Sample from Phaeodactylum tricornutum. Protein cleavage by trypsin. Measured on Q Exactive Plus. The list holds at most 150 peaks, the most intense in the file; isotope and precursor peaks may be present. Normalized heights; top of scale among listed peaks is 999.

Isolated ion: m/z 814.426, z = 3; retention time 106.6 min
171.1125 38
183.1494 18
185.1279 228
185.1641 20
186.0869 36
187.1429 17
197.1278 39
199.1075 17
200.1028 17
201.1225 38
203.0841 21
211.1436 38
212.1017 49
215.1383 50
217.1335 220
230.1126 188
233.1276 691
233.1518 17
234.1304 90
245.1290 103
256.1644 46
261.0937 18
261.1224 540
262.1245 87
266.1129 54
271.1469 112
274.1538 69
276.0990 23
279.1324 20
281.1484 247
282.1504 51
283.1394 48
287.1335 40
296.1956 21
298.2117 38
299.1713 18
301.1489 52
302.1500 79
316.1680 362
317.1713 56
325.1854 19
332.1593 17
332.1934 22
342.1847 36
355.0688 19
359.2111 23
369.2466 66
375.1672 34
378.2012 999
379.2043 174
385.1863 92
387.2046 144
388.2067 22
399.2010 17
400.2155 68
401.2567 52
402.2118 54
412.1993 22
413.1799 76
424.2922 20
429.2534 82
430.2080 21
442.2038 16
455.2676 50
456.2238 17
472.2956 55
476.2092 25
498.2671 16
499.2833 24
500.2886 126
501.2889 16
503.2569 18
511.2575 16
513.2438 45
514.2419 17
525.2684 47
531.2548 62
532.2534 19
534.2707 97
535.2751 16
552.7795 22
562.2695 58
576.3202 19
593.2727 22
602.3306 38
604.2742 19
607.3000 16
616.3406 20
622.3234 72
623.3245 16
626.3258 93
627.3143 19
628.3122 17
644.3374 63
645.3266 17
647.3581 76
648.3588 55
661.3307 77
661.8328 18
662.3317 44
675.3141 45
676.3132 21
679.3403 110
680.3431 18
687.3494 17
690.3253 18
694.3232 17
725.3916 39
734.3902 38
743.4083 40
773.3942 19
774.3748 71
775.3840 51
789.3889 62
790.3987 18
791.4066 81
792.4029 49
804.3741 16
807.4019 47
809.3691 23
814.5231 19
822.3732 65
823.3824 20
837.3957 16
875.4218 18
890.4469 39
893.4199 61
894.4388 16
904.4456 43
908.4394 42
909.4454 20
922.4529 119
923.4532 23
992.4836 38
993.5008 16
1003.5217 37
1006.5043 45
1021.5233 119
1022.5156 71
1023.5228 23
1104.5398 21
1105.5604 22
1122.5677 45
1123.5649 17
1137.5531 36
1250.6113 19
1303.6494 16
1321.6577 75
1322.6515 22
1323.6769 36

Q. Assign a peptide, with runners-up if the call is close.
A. LAMLAFSGMVTQAVLTQGPFPYV
Assignment confidence: near certain

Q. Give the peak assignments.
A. 281.1484 = y2+, 378.2012 = y3+, 525.2684 = y4+, 622.3234 = y5+, 679.3403 = y6+, 807.4019 = y7+, 908.4394 = y8+, 185.1279 = b2+, 316.1680 = b3+, 429.2534 = b4+, 500.2886 = b5+, 647.3581 = b6+, 734.3902 = b7+, 791.4066 = b8+, 922.4529 = b9+, 1021.5233 = b10+, 1122.5677 = b11+, 1250.6113 = b12+, 1321.6577 = b13+, 890.4469 = y8-H2O+, 773.3942 = b8-H2O+, 904.4456 = b9-H2O+, 1003.5217 = b10-H2O+, 1104.5398 = b11-H2O+, 1303.6494 = b13-H2O+, 401.2567 = a4+, 472.2956 = a5+, 276.0990 = int SGM, 283.1394 = int QGP, 287.1335 = int TQG, 299.1713 = int QAV, 301.1489 = int TQA, 302.1500 = int GPF, 332.1934 = int LAF, 375.1672 = int SGMV, 387.2046 = int AMLA, 399.2010 = int GPFP, 400.2155 = int VTQA, 430.2080 = int QGPF, 282.1504 = y2+ iso1, 317.1713 = b3+ iso1, 379.2043 = y3+ iso1, 388.2067 = int AMLA iso1, 501.2889 = b5+ iso1, 623.3245 = y5+ iso1, 648.3588 = b6+ iso1, 680.3431 = y6+ iso1, 792.4029 = b8+ iso1, 909.4454 = y8+ iso1, 923.4532 = b9+ iso1, 1123.5649 = b11+ iso1, 1322.6515 = b13+ iso1

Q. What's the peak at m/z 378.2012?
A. That's y3+ at m/z 378.2012, in other words the last 3 residues (PYV), charge 1+.

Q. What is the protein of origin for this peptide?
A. Protein fucoxanthin chlorophyll a/c protein (Lhcr4, B7FQE1), residues 193 to 215.